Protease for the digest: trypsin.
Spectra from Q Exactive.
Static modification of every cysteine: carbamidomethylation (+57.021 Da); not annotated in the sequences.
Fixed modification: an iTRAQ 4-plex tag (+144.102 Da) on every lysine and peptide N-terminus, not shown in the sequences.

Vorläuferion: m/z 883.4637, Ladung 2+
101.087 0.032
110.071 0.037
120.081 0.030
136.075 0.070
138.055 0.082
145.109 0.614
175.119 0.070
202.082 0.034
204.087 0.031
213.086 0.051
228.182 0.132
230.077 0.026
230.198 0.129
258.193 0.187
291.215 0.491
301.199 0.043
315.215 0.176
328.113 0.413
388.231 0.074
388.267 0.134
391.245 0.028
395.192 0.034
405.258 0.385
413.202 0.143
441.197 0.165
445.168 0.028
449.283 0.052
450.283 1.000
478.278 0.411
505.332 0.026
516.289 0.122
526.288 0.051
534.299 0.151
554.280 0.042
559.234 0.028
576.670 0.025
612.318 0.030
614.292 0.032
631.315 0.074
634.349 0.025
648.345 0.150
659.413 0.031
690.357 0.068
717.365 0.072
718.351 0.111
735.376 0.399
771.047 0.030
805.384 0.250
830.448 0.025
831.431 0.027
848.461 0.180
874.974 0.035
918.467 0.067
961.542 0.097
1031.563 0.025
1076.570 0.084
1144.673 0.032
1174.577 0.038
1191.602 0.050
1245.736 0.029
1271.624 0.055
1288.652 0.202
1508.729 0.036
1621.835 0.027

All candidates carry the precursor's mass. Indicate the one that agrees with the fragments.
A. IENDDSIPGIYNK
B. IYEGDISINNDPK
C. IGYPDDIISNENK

The answer is C. Counting the matched b and y ions gives 5 for A, 4 for B and 18 for C.

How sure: very high, 99%
Annotated peaks: y1 291.22, y2 405.26, y3 534.30, y4 648.35, y5 735.38, y6 848.46, y7 961.54, y8 1076.57, y9 1191.60, y10 1288.65, y12 1508.73, b1 258.19, b2 315.22, b3 478.28, b5 690.36, b6 805.38, b7 918.47, b8 1031.56, y2-NH3 388.23, y3-H2O 516.29, y4-NH3 631.32, y5-H2O 717.37, y5-NH3 718.35, y6-H2O 830.45, y6-NH3 831.43, y9-NH3 1174.58, y10-NH3 1271.62, a1 230.20, a3 450.28, internal-SN 202.08, internal-PD 213.09, internal-PDD 328.11, internal-PDDI 441.20, internal-SNEN 445.17, internal-PDDII 554.28, Imm-Y 136.08, cleaved tag 145.11